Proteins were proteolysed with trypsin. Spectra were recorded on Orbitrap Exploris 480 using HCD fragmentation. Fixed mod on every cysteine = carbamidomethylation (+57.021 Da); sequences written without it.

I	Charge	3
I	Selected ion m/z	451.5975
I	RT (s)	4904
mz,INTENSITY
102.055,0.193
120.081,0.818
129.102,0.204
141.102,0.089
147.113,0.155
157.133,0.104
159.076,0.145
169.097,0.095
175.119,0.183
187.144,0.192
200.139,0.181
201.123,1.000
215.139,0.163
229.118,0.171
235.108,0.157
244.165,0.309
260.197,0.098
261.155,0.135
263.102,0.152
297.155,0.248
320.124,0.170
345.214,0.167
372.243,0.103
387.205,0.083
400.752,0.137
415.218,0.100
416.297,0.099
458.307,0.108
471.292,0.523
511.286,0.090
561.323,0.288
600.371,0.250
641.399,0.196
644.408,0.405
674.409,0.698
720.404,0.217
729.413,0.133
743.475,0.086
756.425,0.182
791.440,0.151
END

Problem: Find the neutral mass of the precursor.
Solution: The calculation (m/z − 1.00728) × 3 returns 1351.771 Da.

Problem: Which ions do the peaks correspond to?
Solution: 147.113 y1 +K, 244.165 y2 +P, 345.214 y3 +T, 600.371 y6 +AAI, 729.413 y7 +E, 215.139 b2 +IT, 511.286 b5 +PAQ, 129.102 y1-H2O, 187.144 a2, 102.055 E immonium

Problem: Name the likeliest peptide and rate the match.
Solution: ITPAQLEAAITPK
Assignment confidence: 0.99

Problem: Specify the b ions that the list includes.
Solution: b2 and b5.